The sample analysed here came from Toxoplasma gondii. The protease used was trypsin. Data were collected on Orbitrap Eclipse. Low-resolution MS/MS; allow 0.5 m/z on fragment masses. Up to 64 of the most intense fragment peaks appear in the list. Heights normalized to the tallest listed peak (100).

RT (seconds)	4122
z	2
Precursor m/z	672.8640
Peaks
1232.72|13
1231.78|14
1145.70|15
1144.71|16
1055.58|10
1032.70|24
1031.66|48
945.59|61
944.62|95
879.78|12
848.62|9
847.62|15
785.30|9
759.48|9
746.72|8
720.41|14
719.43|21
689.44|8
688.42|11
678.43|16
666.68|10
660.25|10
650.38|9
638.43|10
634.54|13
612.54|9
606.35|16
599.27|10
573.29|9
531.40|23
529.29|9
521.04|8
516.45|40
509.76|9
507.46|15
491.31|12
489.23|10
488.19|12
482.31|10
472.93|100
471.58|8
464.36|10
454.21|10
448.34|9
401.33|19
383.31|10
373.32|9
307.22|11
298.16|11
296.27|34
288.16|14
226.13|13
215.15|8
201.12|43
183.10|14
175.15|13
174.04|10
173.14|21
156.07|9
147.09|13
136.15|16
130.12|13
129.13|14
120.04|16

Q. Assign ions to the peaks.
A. 129.13 -> y1-H2O; 147.09 -> y1; 173.14 -> a2; 201.12 -> b2; 296.27 -> b3-H2O; 307.22 -> y2; 373.32 -> a4; 383.31 -> b4-H2O; 401.33 -> b4; 472.93 -> y8^2; 491.31 -> y4; 516.45 -> y9^2; 606.35 -> y5; 719.43 -> y6; 847.62 -> y7; 848.62 -> y7 iso1; 944.62 -> y8; 945.59 -> y8 iso1; 1031.66 -> y9; 1032.70 -> y9 iso1; 1144.71 -> y10; 1231.78 -> y11; 1232.72 -> y11 iso1

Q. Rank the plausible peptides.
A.
1. ISLSPQLDALC[Carbamidomethyl]K (confidence 99%)